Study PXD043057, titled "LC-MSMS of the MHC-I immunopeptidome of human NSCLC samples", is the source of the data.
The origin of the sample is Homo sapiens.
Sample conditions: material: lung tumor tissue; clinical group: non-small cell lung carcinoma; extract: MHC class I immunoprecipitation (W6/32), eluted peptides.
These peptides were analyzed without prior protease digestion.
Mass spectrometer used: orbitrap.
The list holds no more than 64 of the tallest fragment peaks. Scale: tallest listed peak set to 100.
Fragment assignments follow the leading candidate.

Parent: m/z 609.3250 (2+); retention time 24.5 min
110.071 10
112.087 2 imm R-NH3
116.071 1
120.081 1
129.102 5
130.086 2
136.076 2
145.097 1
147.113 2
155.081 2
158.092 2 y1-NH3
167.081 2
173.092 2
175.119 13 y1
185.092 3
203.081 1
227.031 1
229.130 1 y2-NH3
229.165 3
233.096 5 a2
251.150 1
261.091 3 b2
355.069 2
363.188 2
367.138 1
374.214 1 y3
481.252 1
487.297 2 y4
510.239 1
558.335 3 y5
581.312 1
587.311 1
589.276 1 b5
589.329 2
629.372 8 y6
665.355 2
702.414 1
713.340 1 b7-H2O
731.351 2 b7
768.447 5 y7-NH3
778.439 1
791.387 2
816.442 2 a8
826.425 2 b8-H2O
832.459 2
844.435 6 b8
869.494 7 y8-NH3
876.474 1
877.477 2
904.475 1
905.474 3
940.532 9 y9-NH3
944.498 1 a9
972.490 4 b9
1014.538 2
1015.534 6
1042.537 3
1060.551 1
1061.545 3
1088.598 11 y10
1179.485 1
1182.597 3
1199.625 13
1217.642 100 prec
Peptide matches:
1. EMATRAALQAR, near certain, 99%
Formula: C49H88N18O16S
Monoisotopic mass: 1216.6346 Da
Bonds covered: 8 of 10
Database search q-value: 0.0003
Observed mass: 1216.635 Da
Order not shown by the fragments: A3-R5